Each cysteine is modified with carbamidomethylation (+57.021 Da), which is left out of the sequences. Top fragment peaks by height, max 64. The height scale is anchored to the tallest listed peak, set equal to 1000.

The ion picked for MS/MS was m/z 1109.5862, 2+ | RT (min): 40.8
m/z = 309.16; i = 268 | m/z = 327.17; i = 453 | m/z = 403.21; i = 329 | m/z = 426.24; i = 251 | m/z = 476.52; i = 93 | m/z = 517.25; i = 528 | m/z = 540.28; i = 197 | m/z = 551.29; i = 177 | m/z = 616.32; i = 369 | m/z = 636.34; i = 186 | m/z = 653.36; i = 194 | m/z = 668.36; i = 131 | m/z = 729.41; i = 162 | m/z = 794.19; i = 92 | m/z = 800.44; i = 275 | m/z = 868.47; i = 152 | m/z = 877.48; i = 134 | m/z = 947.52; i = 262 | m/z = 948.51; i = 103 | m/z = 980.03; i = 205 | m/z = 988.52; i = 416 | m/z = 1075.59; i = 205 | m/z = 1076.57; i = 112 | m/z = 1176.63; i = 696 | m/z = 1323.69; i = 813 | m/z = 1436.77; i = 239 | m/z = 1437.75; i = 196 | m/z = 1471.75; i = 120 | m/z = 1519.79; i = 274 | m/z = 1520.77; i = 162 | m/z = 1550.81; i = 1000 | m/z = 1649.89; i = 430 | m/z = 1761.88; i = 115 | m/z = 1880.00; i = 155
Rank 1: ELPTQVNLFTQFAIVNPMR
Conf.: 99%
PTMs: none | Precursor error: -1.7 ppm | Backbone bonds with an ion: 13 of 18 | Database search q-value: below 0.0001 | Order not shown by the fragments: E1-L2, P3-Q5, P17-R19
Peak identities: 1550.81: y13; 1323.69: y11; 1176.63: y10; 517.25: y4; 327.17: internal PTQ; 1649.89: y14; 988.52: y17(2+); 616.32: y5; 403.21: y3; 800.44: y7; 309.16: internal PTQ-H2O; 947.52: y8; 426.24: internal PTQV; 1436.77: y12; 1075.59: y9; 540.28: internal PTQVN; 653.36: internal PTQVNL; 551.29: b5-H2O; 729.41: y6; 877.48: b8-H2O; 668.36: b6; 1471.75: b13-H2O

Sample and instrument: Derived from Myxococcus xanthus. The sample: material: cells; treatment: biotin 100 µM and cephalexin 35 µg/ml; time: 4 h; medium: 1% CTT liquid medium; extract: streptavidin enrichment of biotinylated proteins, on-bead tryptic digest. Digestion enzyme: trypsin. The spectra come from Orbitrap Exploris 480, and fragmentation was by HCD.